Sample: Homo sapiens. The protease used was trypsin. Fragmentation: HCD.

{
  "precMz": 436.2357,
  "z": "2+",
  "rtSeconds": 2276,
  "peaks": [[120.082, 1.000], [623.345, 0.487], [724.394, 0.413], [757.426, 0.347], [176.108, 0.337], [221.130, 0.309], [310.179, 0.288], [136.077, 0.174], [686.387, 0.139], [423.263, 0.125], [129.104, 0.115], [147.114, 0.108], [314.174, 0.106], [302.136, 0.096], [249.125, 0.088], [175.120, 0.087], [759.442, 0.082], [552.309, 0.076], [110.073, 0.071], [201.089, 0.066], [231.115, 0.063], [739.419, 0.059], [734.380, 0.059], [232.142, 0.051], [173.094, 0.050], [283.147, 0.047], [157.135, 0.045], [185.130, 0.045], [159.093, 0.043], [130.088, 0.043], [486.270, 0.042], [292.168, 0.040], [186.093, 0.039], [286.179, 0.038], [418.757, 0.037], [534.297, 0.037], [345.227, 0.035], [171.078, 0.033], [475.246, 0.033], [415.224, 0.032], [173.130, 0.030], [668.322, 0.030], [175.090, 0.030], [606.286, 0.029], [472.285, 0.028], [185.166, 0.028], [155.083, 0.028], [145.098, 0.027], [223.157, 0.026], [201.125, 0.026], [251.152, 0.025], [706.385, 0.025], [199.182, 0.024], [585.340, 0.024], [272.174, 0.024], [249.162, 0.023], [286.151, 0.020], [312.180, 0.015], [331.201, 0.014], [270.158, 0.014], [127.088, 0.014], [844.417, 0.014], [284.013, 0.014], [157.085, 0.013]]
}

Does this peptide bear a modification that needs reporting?
No modifications to list.

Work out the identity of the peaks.
F immonium = 120.082 | y1-H2O+ = 129.104 | y1-NH3+ = 130.088 | Y immonium = 136.077 | int. TA-CO = 145.098 | y1+ = 147.114 | int. TA-H2O = 155.083 | int. TA = 173.094 | int. AE = 201.089 | a2+ = 221.130 | b2-H2O+ = 231.115 | b2+ = 249.125 | a3+ = 292.168 | int. TAE = 302.136 | y2+ = 310.179 | y5++ = 312.180 | int. AEI = 314.174 | int. TAEI = 415.224 | y3+ = 423.263 | y4-H2O+ = 534.297 | y4+ = 552.309 | y5+ = 623.345 | y6-H2O+ = 706.385 | y6+ = 724.394

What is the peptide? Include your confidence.
FTAEIYK
ID confidence: high, 99%

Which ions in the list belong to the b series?
b2.

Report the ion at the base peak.
For m/z 120.082, the assignment is F immonium: the immonium ion of phenylalanine.

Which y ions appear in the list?
y1, y2, y3, y4, y5 and y6.